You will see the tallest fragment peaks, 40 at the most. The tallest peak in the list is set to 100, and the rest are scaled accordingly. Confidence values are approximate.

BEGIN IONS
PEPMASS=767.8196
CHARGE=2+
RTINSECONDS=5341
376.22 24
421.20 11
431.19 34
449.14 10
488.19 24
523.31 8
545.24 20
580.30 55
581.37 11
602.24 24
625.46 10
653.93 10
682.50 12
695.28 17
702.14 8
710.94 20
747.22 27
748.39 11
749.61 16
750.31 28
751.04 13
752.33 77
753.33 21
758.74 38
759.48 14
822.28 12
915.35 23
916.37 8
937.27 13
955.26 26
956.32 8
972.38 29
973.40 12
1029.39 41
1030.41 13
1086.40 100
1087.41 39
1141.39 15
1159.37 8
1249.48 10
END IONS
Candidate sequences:
* GGGGGYGGGYGDGFSNR [0.99]
Calculated mass: 1533.6233 Da
Precursor error: +0.9 ppm
Intensity explained: 87%
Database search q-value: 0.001
From protein: Glycine-rich RNA-binding protein (KIW84_052975, P93486)
Position in protein: 121-137
Species: Pisum sativum
Order not fixed by the main ion series: S15-R17
Ion assignments:
376.22 → y(3)
523.31 → y(4)
580.30 → y(5)
695.28 → y(6)
752.33 → y(7)
915.35 → y(8)
972.38 → y(9)
1029.39 → y(10)
1086.40 → y(11)
1249.48 → y(12)
625.46 → y(12) 2+
653.93 → y(13) 2+
682.50 → y(14) 2+
710.94 → y(15) 2+
449.14 → b(6)
955.26 → b(12)
1159.37 → b(14)
431.19 → b(6)-H2O
488.19 → b(7)-H2O
545.24 → b(8)-H2O
602.24 → b(9)-H2O
822.28 → b(11)-H2O
937.27 → b(12)-H2O
1141.39 → b(14)-H2O
421.20 → a(6)
758.74 → p-H2O 2+
581.37 → y(5) isotope
753.33 → y(7) isotope
916.37 → y(8) isotope
956.32 → b(12) isotope
973.40 → y(9) isotope
1030.41 → y(10) isotope
1087.41 → y(11) isotope

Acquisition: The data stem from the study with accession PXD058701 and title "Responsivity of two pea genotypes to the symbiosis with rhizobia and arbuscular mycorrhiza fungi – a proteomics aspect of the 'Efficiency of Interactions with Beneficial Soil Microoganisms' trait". Sample origin: Lathyrus oleraceus. Enzyme used for proteolysis: trypsin. Setup: LTQ Orbitrap, CID. Fragments were measured at unit resolution, so match them within 0.5 m/z.